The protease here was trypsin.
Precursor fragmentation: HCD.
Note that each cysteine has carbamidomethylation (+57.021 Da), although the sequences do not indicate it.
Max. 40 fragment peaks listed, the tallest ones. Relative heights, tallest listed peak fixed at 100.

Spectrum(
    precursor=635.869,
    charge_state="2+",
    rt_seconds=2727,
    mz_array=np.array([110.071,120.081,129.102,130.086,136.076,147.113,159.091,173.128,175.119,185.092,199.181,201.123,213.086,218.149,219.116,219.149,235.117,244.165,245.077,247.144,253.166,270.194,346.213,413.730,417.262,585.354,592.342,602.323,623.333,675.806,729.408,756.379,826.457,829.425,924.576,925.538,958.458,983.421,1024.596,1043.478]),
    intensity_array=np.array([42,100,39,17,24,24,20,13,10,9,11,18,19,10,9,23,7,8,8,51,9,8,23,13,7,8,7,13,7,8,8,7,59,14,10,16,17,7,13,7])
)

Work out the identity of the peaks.
mz,ion
120.08,Imm-F
826.46,y7
247.14,b2
110.07,Imm-H
129.10,y1-H2O
147.11,y1
219.15,a2
346.21,b3
130.09,y1-NH3
925.54,y8
1024.60,y9
413.73,y7²⁺
729.41,y6
623.33,int(PHQFI)
592.34,y5
235.12,int(PH)

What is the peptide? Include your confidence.
* VFVVPHQFIGK (0.99)

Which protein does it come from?
Glycerol-3-phosphate dehydrogenase [NAD(+)], cytoplasmic (Gpd1, P13707, Mus musculus), residues 90 to 100.

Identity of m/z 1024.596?
m/z 1024.596 is identified as y9, representing the last 9 residues (VVPHQFIGK), charge 1+.

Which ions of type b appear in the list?
b2 and b3.

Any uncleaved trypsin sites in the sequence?
There are none.